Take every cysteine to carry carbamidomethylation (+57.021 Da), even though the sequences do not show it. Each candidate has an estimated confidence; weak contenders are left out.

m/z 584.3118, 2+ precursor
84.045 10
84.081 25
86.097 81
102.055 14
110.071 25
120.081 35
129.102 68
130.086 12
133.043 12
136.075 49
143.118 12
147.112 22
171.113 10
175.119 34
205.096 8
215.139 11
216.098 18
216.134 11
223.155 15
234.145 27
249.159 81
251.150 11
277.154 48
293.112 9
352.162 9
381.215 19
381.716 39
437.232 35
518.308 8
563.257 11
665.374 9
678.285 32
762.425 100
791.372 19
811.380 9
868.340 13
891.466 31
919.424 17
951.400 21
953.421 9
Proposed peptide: LYEPFTNKR [0.99]
PTMs: none
Mass error: +0.5 ppm
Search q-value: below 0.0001
Peak identities: 84.05 imm. E-H2O | 84.08 imm. K-NH3 | 86.10 imm. L/I | 102.06 imm. E | 120.08 imm. F | 136.08 imm. Y | 175.12 y_1 | 216.10 internal-TN | 249.16 a_2 | 277.15 b_2 | 293.11 internal-YE | 381.72 y_6++ | 437.23 y_7-H2O++ | 518.31 y_4 | 665.37 y_5 | 762.43 y_6 | 891.47 y_7

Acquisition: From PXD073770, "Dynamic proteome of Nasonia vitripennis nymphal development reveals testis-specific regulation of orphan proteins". The biological source of the sample is Nasonia vitripennis. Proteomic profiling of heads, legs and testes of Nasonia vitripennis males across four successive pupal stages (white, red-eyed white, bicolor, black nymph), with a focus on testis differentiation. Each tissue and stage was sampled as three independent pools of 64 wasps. The protease here was trypsin. Data acquired on Q Exactive HF.